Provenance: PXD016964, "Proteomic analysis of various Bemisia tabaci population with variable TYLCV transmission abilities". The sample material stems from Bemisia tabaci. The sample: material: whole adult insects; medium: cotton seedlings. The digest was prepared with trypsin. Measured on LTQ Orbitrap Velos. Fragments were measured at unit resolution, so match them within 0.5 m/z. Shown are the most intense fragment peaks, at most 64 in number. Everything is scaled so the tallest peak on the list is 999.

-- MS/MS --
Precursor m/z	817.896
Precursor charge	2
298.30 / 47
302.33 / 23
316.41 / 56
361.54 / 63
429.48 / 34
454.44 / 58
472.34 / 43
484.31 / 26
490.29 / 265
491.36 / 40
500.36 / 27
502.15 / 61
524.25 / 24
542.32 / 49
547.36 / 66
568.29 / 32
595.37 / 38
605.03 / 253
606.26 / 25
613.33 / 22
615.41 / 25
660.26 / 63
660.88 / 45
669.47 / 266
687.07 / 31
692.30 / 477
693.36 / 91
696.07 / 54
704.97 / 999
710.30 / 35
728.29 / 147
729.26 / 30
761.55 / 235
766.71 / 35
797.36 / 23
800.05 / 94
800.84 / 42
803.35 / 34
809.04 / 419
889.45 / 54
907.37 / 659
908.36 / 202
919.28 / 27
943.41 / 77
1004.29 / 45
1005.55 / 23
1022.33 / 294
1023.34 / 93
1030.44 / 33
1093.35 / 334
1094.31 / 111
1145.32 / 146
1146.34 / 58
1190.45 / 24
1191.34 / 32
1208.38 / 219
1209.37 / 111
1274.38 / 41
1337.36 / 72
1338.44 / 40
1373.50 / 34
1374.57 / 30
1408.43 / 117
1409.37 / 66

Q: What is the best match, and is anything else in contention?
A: LLAEDADSKSDEVSR [99%]

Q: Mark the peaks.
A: [(490.29, "y4"), (605.03, "y5"), (692.30, "y6"), (907.37, "y8"), (1022.33, "y9"), (1093.35, "y10"), (547.36, "y10^2"), (1208.38, "y11"), (1337.36, "y12"), (669.47, "y12^2"), (1408.43, "y13"), (704.97, "y13^2"), (761.55, "y14^2"), (542.32, "b5"), (613.33, "b6"), (728.29, "b7"), (943.41, "b9"), (1030.44, "b10"), (1145.32, "b11"), (1274.38, "b12"), (1373.50, "b13"), (803.35, "y7-NH3"), (1004.29, "y9-H2O"), (1190.45, "y11-H2O"), (1191.34, "y11-NH3"), (524.25, "b5-H2O"), (710.30, "b7-H2O"), (797.36, "b8-H2O"), (809.04, "prec-H2O^2"), (491.36, "y4 isotope"), (693.36, "y6 isotope"), (729.26, "b7 isotope"), (908.36, "y8 isotope"), (1023.34, "y9 isotope"), (1094.31, "y10 isotope"), (1146.34, "b11 isotope"), (1209.37, "y11 isotope"), (1338.44, "y12 isotope"), (1374.57, "b13 isotope"), (1409.37, "y13 isotope")]

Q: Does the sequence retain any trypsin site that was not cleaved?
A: 1: after K9.

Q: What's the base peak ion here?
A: m/z 704.97 = y13^2; the last 13 residues (AEDADSKSDEVSR), charge 2+.

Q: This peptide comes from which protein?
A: Tropomyosin (BEMITA_LOCUS3839, A0A9P0F0H2), residues 153 to 167 (shared; other genes: 1).